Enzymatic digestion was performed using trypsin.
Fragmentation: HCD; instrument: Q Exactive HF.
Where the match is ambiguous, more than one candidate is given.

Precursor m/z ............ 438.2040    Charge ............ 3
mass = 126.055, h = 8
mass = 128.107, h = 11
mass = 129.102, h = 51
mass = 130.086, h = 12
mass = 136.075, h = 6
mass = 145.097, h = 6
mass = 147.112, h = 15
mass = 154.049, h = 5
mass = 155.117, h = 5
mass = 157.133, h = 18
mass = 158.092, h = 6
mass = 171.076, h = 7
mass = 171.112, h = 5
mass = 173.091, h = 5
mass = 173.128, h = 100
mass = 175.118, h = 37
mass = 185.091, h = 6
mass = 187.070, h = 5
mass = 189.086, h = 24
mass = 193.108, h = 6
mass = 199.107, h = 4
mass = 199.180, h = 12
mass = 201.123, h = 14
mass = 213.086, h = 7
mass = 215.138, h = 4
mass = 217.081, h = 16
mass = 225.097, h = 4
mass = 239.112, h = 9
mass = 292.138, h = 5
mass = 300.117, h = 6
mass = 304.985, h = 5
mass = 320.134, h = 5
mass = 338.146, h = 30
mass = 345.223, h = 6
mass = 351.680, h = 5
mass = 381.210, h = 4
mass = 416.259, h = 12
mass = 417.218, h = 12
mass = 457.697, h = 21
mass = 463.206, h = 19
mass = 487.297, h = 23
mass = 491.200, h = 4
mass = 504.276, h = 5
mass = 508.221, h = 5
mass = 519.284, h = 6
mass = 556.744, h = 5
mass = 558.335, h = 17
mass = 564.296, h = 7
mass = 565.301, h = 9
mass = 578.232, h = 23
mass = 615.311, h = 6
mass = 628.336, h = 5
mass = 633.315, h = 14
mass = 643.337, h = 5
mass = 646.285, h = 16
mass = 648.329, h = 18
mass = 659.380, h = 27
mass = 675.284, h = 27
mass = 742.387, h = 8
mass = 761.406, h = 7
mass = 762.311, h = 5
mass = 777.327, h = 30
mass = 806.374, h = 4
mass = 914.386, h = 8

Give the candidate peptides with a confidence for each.
TVPTHMNDQNR
How sure: 99%

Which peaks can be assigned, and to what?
{"y1-NH3": 158.092, "a2": 173.128, "y1": 175.118, "b2": 201.123, "b4-H2O": 381.210, "y3": 417.218, "y7^2": 457.697, "y8^2": 508.221, "y9^2": 556.744, "y5": 646.285, "y6": 777.327, "y7": 914.386}